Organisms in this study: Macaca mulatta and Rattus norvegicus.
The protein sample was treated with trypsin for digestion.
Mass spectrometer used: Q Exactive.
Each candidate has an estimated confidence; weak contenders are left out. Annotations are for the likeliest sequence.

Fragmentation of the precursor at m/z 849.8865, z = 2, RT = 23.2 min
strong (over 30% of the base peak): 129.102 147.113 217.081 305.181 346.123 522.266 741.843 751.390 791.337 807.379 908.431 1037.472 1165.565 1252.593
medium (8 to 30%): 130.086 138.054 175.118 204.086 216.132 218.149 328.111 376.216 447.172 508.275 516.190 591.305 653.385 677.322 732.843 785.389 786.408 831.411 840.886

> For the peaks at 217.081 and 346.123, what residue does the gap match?
Spacing 129.042 -> glutamate (E), residue mass 129.043.

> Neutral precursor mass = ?
1697.758 Da, the result of (m/z minus 1.00728) times 2.

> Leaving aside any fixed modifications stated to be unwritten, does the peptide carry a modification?
No, there is none to report.

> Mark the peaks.
y10 1037.472, y9 908.431, y1-H2O 129.102, b2 217.081, y3 305.181, b3 346.123, y12 1252.593, y1 147.113, b7 791.337, y14++ 741.843, y8 807.379, y11 1165.565, y4 376.216, internal SK 216.132, b4 447.172, y6 591.305, y13++ 677.322, p-H2O++ 840.886, y2 218.149, b3-H2O 328.111, y1-NH3 130.086, y14-H2O++ 732.843, b5-H2O 516.190

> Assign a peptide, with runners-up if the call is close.
TDETSKETSESQASAK
Conf.: 0.99

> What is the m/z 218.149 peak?
Ion y2 is the peak at m/z 218.149: the last 2 residues (AK), charge 1+.

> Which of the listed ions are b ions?
b2, b3, b4 and b7.